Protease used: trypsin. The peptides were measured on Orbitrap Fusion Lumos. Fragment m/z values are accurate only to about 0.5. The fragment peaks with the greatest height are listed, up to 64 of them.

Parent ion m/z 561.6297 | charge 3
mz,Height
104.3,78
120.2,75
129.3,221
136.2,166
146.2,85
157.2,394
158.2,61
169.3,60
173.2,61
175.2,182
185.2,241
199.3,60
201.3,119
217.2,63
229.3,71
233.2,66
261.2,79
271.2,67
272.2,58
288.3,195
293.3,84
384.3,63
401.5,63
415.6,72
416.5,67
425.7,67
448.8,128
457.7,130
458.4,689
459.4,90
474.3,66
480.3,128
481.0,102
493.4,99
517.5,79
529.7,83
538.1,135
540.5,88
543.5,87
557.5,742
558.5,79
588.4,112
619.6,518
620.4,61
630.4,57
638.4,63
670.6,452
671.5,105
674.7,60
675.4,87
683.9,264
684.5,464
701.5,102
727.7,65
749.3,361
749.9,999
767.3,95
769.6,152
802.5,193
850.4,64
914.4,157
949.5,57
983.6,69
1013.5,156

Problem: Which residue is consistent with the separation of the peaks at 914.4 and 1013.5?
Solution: Peak-to-peak difference 99.1; matches valine (V), residue mass 99.1.

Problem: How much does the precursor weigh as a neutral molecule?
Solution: 1681.867 Da. Working: subtract the proton mass 1.00728 from the m/z, then multiply by 3.

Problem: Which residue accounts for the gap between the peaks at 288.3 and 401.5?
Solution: The peaks are 113.2 apart, matching leucine or isoleucine (L/I) with residue mass 113.1.

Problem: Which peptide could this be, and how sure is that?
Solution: YKDSGSEM[+15.9949]VLVGLLR
Estimated probability: 0.99
Other possibilities: none found

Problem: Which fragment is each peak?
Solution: 136.2 [Y immonium], 157.2 [y1-H2O], 175.2 [y1], 201.3 [y3(2+)], 271.2 [y2-NH3], 288.3 [y2], 401.5 [y3], 448.8 [b8-H2O(2+)], 457.7 [b8(2+)], 458.4 [y4], 459.4 [y4+i], 540.5 [y5-NH3], 557.5 [y5], 558.5 [y5+i], 638.4 [b6], 670.6 [y6], 671.5 [y6+i], 767.3 [b7], 769.6 [y7], 914.4 [b8], 1013.5 [b9]

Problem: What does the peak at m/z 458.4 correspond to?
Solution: Ion y4 is the peak at m/z 458.4: the last 4 residues (GLLR), charge 1+.

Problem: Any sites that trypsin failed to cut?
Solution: 1 altogether: after K2.